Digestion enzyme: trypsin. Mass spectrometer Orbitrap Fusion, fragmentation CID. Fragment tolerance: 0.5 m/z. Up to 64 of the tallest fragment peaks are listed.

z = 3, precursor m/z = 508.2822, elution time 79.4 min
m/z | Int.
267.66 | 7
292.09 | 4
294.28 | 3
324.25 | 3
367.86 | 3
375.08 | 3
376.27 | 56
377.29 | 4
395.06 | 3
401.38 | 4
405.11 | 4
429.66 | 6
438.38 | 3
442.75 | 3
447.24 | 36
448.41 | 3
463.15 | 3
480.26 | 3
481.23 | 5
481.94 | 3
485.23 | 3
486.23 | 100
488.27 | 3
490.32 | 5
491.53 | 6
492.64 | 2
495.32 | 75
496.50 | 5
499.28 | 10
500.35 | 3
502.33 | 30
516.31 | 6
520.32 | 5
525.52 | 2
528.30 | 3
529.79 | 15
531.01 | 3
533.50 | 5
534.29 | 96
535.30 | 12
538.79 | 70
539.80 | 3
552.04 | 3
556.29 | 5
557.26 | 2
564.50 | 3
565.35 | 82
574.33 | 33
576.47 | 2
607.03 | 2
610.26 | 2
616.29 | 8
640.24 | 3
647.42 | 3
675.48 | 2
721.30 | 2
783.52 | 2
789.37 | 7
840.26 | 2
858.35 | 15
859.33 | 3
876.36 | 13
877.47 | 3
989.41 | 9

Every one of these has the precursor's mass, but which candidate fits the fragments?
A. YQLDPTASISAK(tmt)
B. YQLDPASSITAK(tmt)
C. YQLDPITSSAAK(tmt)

Answer: A
Matches among the b and y ions: 15 for A, 8 for B and 7 for C.

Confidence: high, 99%
Marked peaks:
m/z 376.27: y1
m/z 447.24: y2
m/z 534.29: y3
m/z 647.42: y4
m/z 616.29: y10++
m/z 292.09: b2
m/z 405.11: b3
m/z 520.32: b4
m/z 789.37: b7
m/z 876.36: b8
m/z 989.41: b9
m/z 495.32: b9++
m/z 538.79: b10++
m/z 574.33: b11++
m/z 516.31: y3-H2O
m/z 858.35: b8-H2O
m/z 486.23: b9-H2O++
m/z 529.79: b10-H2O++
m/z 565.35: b11-H2O++
m/z 377.29: y1 13C
m/z 448.41: y2 13C
m/z 535.30: y3 13C
m/z 877.47: b8 13C